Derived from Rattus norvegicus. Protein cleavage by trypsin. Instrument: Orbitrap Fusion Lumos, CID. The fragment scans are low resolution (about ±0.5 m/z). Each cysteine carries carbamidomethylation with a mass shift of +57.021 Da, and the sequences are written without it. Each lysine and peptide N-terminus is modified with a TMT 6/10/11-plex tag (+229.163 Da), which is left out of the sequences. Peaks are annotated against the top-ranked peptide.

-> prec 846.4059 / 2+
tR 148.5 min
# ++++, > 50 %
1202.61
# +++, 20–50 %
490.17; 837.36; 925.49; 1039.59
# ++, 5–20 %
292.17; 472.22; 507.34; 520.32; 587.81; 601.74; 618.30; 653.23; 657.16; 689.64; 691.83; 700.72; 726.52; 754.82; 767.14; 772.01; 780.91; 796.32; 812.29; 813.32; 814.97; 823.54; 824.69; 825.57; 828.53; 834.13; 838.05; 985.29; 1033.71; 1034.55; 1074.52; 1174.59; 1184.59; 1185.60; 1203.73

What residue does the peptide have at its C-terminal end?
L/I, leucine or isoleucine.

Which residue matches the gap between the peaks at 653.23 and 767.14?
The spacing comes out at 113.91. That corresponds to asparagine (N), residue mass 114.04.

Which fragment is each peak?
| m/z | ion |
|---|---|
| 292.17 | y2 +CL |
| 490.17 | y4 +PT |
| 653.23 | y5 +Y |
| 767.14 | y6 +N |
| 1074.52 | y9 +GHI |
| 618.30 | b3 +CID |
| 812.29 | b5 +GH |
| 925.49 | b6 +I |
| 1039.59 | b7 +N |
| 520.32 | b7++ |
| 1202.61 | b8 +Y |
| 601.74 | b8++ |
| 780.91 | b11++ +PTC |
| 472.22 | y4-H2O |
| 657.16 | b4-H2O |
| 1184.59 | b8-H2O |
| 1185.60 | b8-NH3 |
| 1174.59 | a8 |
| 837.36 | parent-H2O++ |
| 1203.73 | b8 isotope |

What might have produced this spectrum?
CIDGHINYPTCL - near certain

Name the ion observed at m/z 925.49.
m/z 925.49 corresponds to b6, i.e. the first 6 residues (CIDGHI), charge 1+.

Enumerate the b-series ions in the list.
b3, b5, b6, b7, b8 and b11.

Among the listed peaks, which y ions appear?
y2, y4, y5, y6 and y9.